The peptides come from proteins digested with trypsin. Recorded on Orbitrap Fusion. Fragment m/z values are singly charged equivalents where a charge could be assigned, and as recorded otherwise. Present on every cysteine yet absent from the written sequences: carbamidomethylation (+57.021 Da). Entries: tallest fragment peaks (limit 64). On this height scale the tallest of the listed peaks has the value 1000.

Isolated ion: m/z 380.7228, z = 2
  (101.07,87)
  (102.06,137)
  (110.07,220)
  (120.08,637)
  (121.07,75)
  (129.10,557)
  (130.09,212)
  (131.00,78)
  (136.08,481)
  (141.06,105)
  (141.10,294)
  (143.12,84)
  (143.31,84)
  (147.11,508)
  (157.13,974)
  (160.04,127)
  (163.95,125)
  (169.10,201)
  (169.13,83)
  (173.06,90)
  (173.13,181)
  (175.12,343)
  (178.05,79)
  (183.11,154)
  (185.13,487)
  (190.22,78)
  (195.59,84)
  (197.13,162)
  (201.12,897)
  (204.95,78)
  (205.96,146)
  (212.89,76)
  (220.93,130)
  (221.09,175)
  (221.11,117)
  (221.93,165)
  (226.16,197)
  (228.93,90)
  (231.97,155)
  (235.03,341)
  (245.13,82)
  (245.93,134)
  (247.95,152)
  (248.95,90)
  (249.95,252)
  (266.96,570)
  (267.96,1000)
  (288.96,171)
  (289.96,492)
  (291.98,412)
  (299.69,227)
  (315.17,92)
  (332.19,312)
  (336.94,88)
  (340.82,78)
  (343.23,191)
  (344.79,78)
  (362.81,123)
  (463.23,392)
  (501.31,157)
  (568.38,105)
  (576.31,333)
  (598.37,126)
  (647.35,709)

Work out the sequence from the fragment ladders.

Neutral precursor mass: 759.431 Da, from m/z 380.7228 at charge 2+.

y series, C-terminal residue first, counted from water plus a proton (19.018):
y1 147.11: +128.09 = K
y3 332.19: +185.08 = possibly A + N, or G + Q
y4 463.23: +131.04 = M
y5 576.31: +113.08 = L/I
y6 647.35: +71.04 = A
Step from the last y ion to MH+: 113.09 = L/I

These steps get as far as LALM<185.08>K, leaving the gaps open. I and L are not distinguished.

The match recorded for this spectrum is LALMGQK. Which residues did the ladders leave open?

The gap of 185.08 is GQ, calculated 185.080.
The whole peptide comes to 759.431 Da, against 759.431 measured.

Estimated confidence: 0.98
Annotation:
ion	m/z
y1	147.11
y3	332.19
y4	463.23
y5	576.31
y6	647.35
b2	185.13
y1-18	129.10
y1-17	130.09
y3-17	315.17
a2	157.13
immonium Q	101.07